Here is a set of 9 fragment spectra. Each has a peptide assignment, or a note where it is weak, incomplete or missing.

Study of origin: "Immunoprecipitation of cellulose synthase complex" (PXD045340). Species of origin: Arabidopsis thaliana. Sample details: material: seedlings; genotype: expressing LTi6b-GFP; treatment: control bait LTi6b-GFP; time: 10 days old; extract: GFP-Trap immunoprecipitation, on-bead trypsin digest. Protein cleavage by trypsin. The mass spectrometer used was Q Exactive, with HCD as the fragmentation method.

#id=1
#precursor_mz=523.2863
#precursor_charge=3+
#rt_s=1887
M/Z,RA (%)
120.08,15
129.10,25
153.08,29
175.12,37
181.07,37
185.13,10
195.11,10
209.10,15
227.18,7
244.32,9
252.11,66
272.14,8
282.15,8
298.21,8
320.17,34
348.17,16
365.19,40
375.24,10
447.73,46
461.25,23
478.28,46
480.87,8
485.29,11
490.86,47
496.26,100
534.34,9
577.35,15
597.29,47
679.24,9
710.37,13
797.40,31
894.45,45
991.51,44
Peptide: (carb)-HALIVPPSLGGHGNR
Posterior probability: 0.90
Share of listed intensity explained: 74%
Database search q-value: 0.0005
Fragment annotation: y1 175.12 | y6 597.29 | y7 710.37 | y8 797.40 | y9 894.45 | y9²⁺ 447.73 | y10 991.51 | y10²⁺ 496.26 | b1 181.07 | b2 252.11 | b3 365.19 | b4 478.28 | b5 577.35 | y2-NH3 272.14 | a1 153.08 | internal AL 185.13 | internal PP 195.11 | internal LI 227.18 | internal PPS 282.15 | internal ALI 298.21

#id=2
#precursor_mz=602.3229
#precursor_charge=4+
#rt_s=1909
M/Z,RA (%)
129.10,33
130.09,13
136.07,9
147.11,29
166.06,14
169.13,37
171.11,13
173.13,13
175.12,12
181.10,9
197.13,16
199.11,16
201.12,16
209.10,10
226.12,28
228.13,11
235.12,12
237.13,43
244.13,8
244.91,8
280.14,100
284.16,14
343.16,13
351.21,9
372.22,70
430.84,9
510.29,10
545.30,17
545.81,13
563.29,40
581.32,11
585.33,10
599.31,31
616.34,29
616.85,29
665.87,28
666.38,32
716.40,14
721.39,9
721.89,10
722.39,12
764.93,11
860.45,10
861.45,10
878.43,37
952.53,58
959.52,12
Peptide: (carb)-VHPVSLSDPTVAAHPRPMVPQK
Posterior probability: 0.35
Fragment annotation: y1 147.11 | y3 372.22 | y8 952.53 | y9²⁺ 545.30 | y11²⁺ 616.34 | y12²⁺ 665.87 | y13²⁺ 716.40 | y14²⁺ 764.93 | y14³⁺ 510.29 | b2 280.14 | b5 563.29 | b8 878.43 | y1-H2O 129.10 | y1-NH3 130.09 | internal PV-CO 169.13 | internal VA 171.11 | internal SL-CO 173.13 | internal PT-H2O 181.10 | internal PV 197.13 | internal PT 199.11 | internal SL 201.12 | internal AH 209.10 | internal PQ 226.12 | internal HP 235.12 | internal PVS 284.16 | internal PRPMV 581.32 | internal PVSLSD 599.31 | y11²⁺ iso1 616.85 | y12²⁺ iso1 666.38

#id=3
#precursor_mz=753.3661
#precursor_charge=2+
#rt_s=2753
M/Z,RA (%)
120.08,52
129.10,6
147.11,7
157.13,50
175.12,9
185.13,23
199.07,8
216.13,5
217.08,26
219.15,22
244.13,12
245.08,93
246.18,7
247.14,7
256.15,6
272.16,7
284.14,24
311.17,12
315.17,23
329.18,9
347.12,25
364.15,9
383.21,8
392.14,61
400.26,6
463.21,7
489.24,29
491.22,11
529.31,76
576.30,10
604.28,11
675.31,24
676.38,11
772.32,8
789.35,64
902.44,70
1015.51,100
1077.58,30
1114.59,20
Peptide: N(deam)EFVLINADENAR
Posterior probability: 0.98
Share of listed intensity explained: 61%
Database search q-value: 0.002
Fragment annotation: y1 175.12 | y4 489.24 | y6 675.31 | y7 789.35 | y8 902.44 | y9 1015.51 | y10 1114.59 | b2 245.08 | b3 392.14 | b4 491.22 | y7-NH3 772.32 | a2 217.08 | a3 364.15 | internal FV-CO 219.15 | internal FV 247.14 | immonium F 120.08

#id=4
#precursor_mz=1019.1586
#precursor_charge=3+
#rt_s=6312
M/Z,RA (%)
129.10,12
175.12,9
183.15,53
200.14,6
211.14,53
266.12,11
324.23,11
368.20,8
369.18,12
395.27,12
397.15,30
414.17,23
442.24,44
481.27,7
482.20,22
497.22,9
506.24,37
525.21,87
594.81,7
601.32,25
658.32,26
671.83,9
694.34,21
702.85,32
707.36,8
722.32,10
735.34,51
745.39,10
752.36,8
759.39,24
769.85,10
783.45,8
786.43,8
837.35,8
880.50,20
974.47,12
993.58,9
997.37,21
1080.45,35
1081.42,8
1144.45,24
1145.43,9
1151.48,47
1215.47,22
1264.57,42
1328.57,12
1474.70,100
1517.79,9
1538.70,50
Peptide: (carb)-TDHQPIKEGALGNIPIIAFC(cam)DTDSPM(ox)R
Posterior probability: 0.85
Share of listed intensity explained: 80%
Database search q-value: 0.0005
Fragment annotation: y1 175.12 | y4 506.24 | y6 722.32 | y7 837.35 | y8 997.37 | y9 1144.45 | y10 1215.47 | y11 1328.57 | y13 1538.70 | y13²⁺ 769.85 | b3 397.15 | b4 525.21 | b6 735.34 | b13²⁺ 702.85 | b14 1517.79 | b14²⁺ 759.39 | y4-CH4SO 442.24 | y6-CH4SO 658.32 | y9-CH4SO 1080.45 | y10-CH4SO 1151.48 | y11-CH4SO 1264.57 | y13-CH4SO 1474.70 | b8-H2O 974.47 | b13-NH3²⁺ 694.34 | internal PI-CO 183.15 | internal PI 211.14 | internal HQ 266.12 | internal IPI 324.23 | internal PIIA 395.27

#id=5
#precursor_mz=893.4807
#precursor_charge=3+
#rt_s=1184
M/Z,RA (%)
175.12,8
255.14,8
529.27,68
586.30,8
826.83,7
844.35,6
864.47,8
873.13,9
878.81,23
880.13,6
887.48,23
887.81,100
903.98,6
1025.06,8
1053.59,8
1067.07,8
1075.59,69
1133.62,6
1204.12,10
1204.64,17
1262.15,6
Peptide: RKEDTPKPGQPGQAPRPAGPGAAAAPR
Posterior probability: 0.30
Other candidates: RKEDTPK(cam)PAQPGQAPRPAGGAPAAPR (confidence 0.15); (cam)-RKEDTPKPAQPGQAPRPAGGAPAAPR (confidence 0.10)
Fragment annotation under the best match: y1 175.12 | y22²⁺ 1025.06 | y23²⁺ 1075.59 | b4 529.27 | b25²⁺ 1204.12 | y2-NH3 255.14 | y20-NH3²⁺ 903.98 | y23-NH3²⁺ 1067.07 | precursor-H2O³⁺ 887.48 | precursor-NH3³⁺ 887.81

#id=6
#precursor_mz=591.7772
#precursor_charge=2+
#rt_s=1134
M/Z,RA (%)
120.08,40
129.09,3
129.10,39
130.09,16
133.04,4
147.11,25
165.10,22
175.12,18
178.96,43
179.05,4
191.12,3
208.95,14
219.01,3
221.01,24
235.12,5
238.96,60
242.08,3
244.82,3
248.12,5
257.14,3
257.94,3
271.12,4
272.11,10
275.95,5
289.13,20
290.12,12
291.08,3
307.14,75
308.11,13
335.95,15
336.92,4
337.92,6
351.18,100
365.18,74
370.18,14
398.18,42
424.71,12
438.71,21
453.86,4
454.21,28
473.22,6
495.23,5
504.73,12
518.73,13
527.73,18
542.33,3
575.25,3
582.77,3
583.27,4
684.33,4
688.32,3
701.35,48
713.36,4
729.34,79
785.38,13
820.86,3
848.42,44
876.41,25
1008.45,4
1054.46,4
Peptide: N(-nh3)GSRPPHFC(cam)K
Posterior probability: 0.70
Fragment annotation: y1 147.11 | y2 307.14 | y3 454.21 | y5 688.32 | y6 785.38 | b3 242.08 | b4 398.18 | b5 495.23 | b5²⁺ 248.12 | b7 729.34 | b7²⁺ 365.18 | b8 876.41 | b8²⁺ 438.71 | b9²⁺ 518.73 | y1-H2O 129.10 | y1-NH3 130.09 | y2-H2O 289.13 | y2-NH3 290.12 | a4 370.18 | a7 701.35 | a8 848.42 | precursor-H2O²⁺ 582.77 | internal PH 235.12 | internal FC(cam) 308.11 | immonium F 120.08 | immonium C(cam) 133.04 | precursor-H2O²⁺ iso1 583.27

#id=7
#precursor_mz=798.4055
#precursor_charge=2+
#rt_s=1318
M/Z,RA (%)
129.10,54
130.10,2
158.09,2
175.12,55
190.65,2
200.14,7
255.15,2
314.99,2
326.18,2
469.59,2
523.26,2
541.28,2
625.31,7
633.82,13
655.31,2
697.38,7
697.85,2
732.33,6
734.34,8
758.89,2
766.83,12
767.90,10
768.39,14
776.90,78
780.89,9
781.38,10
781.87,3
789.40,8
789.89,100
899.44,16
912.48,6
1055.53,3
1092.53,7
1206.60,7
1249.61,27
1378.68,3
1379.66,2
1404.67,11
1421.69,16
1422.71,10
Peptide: (carb)-SAKPGGRPFGGPPGDR
Posterior probability: 0.40
Fragment annotation: y1 175.12 | y7 655.31 | y9 899.44 | y13²⁺ 633.82 | b6 541.28 | b7 697.38 | b11 1055.53 | b15 1421.69 | y1-NH3 158.09 | y13-NH3 1249.61 | y13-NH3²⁺ 625.31 | b6-H2O 523.26 | b15-NH3 1404.67 | precursor-H2O²⁺ 789.40 | precursor-NH3²⁺ 789.89 | internal AK 200.14

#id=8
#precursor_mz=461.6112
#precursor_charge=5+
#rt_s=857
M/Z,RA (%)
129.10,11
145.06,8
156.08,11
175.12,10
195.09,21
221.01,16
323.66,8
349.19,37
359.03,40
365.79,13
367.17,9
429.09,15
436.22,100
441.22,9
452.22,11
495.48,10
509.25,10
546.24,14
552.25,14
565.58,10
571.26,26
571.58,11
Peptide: HGSGLGHSSSHGQHGSGSGRSSSR selected as M+1
Posterior probability: 0.45
Other candidates: HGSGLGHSSSHGQ(deam)HGSGSGRSSSR (confidence 0.35)
Fragment annotation under the best match: y1 175.12 | y3 349.19 | y4 436.22 | b2 195.09 | b5 452.22 | b6 509.25 | b7²⁺ 323.66 | b8²⁺ 367.17 | b18³⁺ 552.25 | b19³⁺ 571.26 | internal GS 145.06

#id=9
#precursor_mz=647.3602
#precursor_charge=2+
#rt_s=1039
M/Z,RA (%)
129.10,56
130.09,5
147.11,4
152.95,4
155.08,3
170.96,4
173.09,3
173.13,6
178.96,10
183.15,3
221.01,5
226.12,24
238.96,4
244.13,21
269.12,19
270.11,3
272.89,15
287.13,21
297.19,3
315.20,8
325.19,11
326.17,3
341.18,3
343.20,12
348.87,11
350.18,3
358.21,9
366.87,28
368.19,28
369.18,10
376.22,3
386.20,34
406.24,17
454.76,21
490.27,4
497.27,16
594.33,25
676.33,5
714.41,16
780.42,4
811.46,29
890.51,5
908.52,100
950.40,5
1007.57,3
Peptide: (carb)-DKVPPPSSKPAK
Posterior probability: 0.85
Share of listed intensity explained: 69%
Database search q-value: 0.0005
Fragment annotation: y1 147.11 | y3 315.20 | y7 714.41 | y8 811.46 | y8²⁺ 406.24 | y9 908.52 | y9²⁺ 454.76 | b2 287.13 | b3 386.20 | b9²⁺ 490.27 | y1-H2O 129.10 | y1-NH3 130.09 | y3-H2O 297.19 | y9-H2O 890.51 | b2-H2O 269.12 | b2-NH3 270.11 | b3-H2O 368.19 | b3-NH3 369.18 | a3 358.21 | internal PPSSK 497.27 | internal PPPSSK 594.33